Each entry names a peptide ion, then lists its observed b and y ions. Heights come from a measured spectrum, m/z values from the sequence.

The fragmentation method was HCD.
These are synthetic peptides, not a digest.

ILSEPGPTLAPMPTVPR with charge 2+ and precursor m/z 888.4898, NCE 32
175.119,0.02[y1] 227.175,0.24[b2] 272.172,0.17[y2] 314.207,0.11[b3] 371.240,0.02[y3] 443.250,0.03[b4]
569.341,0.18[y5] 590.331,0.06[y11^2+] 597.324,0.02[b6] 667.368,0.45[y13^2+] 700.381,0.03[y6] 731.890,0.01[y14^2+]
797.434,1.00[y7] 868.471,0.49[y8] 981.555,0.14[y9] 1082.603,0.05[y10] 1179.655,0.17[y11] 1236.677,0.15[y12]
1333.730,0.63[y13] 1462.772,0.01[y14] 1549.804,0.07[y15]

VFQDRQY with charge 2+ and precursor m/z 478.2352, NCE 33
182.081,0.07[y1] 247.144,0.08[b2] 355.167,0.02[y5^2+] 428.701,0.03[y6^2+] 466.241,0.14[y3] 581.268,0.30[y4]
646.331,0.02[b5] 709.326,1.00[y5] 774.389,0.02[b6] 856.395,0.47[y6]

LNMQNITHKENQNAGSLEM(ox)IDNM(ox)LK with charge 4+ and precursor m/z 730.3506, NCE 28
147.113,0.19[y1] 228.134,0.33[b2] 260.197,0.11[y2] 375.197,0.07[y6^2+] 407.232,0.04[y3] 448.714,0.19[y7^2+]
513.236,0.07[y8^2+] 521.275,0.26[y4] 565.274,0.07[b15^3+] 601.276,0.11[b5] 636.302,1.00[y5] 656.312,0.04[y17^3+]
714.360,0.33[b6] 749.386,0.70[y6] 783.378,0.07[b13^2+] 811.390,0.07[y21^3+] 818.897,0.11[b14^2+] 847.407,0.11[b15^2+]
890.923,0.37[b16^2+] 896.422,0.48[y7] 947.465,0.26[b17^2+] 952.467,0.07[b8] 1011.987,0.33[b18^2+] 1025.464,0.19[y8]
1085.504,0.19[b19^2+]

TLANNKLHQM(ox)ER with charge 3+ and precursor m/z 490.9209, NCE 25
215.139,0.13[b2] 286.176,0.02[b3] 479.250,0.02[y7^2+] 536.272,0.03[y8^2+] 579.255,0.02[y4] 593.293,0.12[y9^2+]
628.812,1.00[y10^2+] 685.354,0.04[y11^2+] 716.314,0.02[y5] 829.398,0.02[y6]

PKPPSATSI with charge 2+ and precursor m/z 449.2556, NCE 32
132.102,0.43[y1] 219.134,0.70[y2] 226.155,0.49[b2] 254.150,0.08[b5^2+] 289.668,0.01[b6^2+] 320.182,0.04[y3]
323.208,0.02[b3] 340.192,0.04[b7^2+] 383.708,0.04[b8^2+] 507.293,0.01[b5] 575.304,0.11[y6] 578.330,0.14[b6]
672.356,1.00[y7] 679.377,0.23[b7] 766.409,0.20[b8] 800.451,0.15[y8]

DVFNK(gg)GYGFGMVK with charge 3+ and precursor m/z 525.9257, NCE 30
147.113,0.31[y1] 215.103,0.56[b2] 246.181,0.23[y2] 291.159,0.04[y5^2+] 362.171,0.04[b3] 377.222,0.04[y3]
434.243,0.47[y4] 550.781,0.43[y9^2+] 581.312,0.23[y5] 607.803,0.30[y10^2+] 638.333,1.00[y6] 681.337,0.71[y11^2+]
775.373,0.05[b6] 801.396,0.33[y7] 858.418,0.96[y8] 1100.556,0.17[y9]

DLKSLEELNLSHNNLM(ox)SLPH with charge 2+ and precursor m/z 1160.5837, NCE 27
156.077,0.12[y1] 253.130,1.00[y2] 357.213,0.02[b3] 366.214,0.06[y3] 444.245,0.05[b4] 453.246,0.07[y4]
557.329,0.04[b5] 600.281,0.05[y5] 686.372,0.05[b6] 713.365,0.02[y6] 815.415,0.04[b7] 827.408,0.05[y7]
928.499,0.05[b8] 934.465,0.03[b16^2+] 941.451,0.06[y8] 977.981,0.04[b17^2+] 982.481,0.05[y17^2+] 1034.523,0.11[b18^2+]
1042.542,0.02[b9] 1046.528,0.06[y18^2+] 1078.510,0.06[y9] 1083.049,0.02[b19^2+] 1103.070,0.06[y19^2+] 1155.626,0.05[b10]
1165.542,0.07[y10] 1242.658,0.03[b11] 1278.626,0.04[y11] 1379.717,0.02[b12] 1392.669,0.04[y12]

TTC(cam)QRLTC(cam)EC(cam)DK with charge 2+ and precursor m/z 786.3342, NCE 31
147.113,0.78[y1] 203.103,0.29[b2] 262.140,0.82[y2] 422.170,1.00[y3] 551.213,0.30[y4] 605.271,0.07[y9^2+]
647.293,0.31[b5] 685.286,0.58[y10^2+] 711.244,0.46[y5] 713.281,0.11[b11^2+] 735.810,0.39[y11^2+] 760.377,0.26[b6]
812.291,0.39[y6] 861.425,0.49[b7] 925.375,0.25[y7] 1021.455,0.35[b8] 1081.476,0.10[y8] 1150.498,0.85[b9]
1209.535,0.14[y9] 1310.529,0.25[b10] 1369.566,0.22[y10] 1425.556,0.80[b11]

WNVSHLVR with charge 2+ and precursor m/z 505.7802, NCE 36
175.119,0.51[y1] 262.669,0.11[y4^2+] 274.187,0.22[y2] 301.130,0.41[b2] 306.185,0.10[y5^2+] 355.719,0.06[y6^2+]
387.271,0.31[y3] 400.198,0.04[b3] 412.741,0.06[y7^2+] 418.724,0.02[b7^2+] 487.230,0.04[b4] 524.330,0.34[y4]
611.362,1.00[y5] 710.431,0.65[y6] 824.474,0.70[y7] 836.441,0.10[b7]